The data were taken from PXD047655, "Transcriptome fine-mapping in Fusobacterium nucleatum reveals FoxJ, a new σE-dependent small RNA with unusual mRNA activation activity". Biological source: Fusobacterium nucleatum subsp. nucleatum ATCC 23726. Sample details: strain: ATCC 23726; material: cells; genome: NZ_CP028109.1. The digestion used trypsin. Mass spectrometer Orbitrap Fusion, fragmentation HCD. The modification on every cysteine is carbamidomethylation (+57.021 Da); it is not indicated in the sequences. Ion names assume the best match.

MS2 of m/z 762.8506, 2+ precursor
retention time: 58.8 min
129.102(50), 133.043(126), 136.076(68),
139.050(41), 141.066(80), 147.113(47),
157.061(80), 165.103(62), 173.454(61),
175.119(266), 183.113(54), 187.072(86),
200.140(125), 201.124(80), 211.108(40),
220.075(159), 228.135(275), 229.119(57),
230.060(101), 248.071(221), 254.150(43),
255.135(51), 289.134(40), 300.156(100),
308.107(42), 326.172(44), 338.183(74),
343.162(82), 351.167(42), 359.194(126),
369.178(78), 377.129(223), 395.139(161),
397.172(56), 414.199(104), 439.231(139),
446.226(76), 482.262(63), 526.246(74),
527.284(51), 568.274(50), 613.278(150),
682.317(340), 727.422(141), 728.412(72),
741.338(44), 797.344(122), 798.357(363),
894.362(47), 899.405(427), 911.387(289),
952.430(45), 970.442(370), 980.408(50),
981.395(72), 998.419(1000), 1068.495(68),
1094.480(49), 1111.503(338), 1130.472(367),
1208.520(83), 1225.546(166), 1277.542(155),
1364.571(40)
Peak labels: Y immonium (136.076); y1 (175.119); internal LS-H2O (183.113); b2 (187.072); internal LN-CO (200.140); internal LS (201.124); internal LN (228.135); internal DL (229.119); b3 (300.156); y2 (338.183); internal DLN (343.162); b4-NH3 (397.172); b4 (414.199); y3 (439.231); b5 (527.284); y4 (568.274); y10²⁺ (613.278); y5 (682.317); y6 (797.344); y7-NH3 (894.362); y7 (911.387); y8-H2O (980.408); y8-NH3 (981.395); y8 (998.419); y9-NH3 (1094.480); y9 (1111.503); y10-NH3 (1208.520); y10 (1225.546)
Hits:
1. ADLNLSNDNETYR (0.99)
Elemental formula: C62H97N19O26
Precursor mass error: +0.9 ppm
Matched intensity: 51%
Bond coverage: 11 of 12
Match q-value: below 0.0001
From protein: Organic solvent tolerance protein OstA (HMPREF0397_0253, D5RAL8)
Observed mass: 1523.687 Da
Another precursor seems to contribute: CSFCATGQSGYMR (2+), giving b2 (248.071); b3 (395.139); y4 (526.246); y6 (741.338); y7 (798.357); y8 (899.405); y9 (970.442); y10 (1130.472); y11 (1277.542); y12 (1364.571)